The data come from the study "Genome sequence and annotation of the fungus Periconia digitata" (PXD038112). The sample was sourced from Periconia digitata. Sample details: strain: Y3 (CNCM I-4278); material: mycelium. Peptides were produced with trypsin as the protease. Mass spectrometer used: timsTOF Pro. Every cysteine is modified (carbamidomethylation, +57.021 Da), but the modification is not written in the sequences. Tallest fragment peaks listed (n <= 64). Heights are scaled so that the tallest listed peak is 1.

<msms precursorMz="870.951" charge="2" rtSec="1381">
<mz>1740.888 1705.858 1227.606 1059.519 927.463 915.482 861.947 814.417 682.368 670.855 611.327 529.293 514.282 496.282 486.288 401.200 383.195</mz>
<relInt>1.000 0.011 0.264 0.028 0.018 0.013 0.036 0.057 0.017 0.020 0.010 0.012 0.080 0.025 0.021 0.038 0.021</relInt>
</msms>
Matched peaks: 1740.888 is precursor, 1227.606 is y13, 514.282 is b5, 814.417 is y8, 401.200 is b4, 861.947 is precursor-H2O++, 1059.519 is y11, 383.195 is b4-H2O, 486.288 is a5, 670.855 is y14++, 927.463 is b10, 682.368 is b7, 915.482 is y9, 529.293 is y5, 611.327 is b6
Peptide call: LTGELPAGSTPTSPVADK, probability 90%
Modifications: none
Intensity explained: 98%
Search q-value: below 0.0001
Protein match: PH domain-containing protein (PDIGIT_LOCUS4831, A0A9W4UCK1)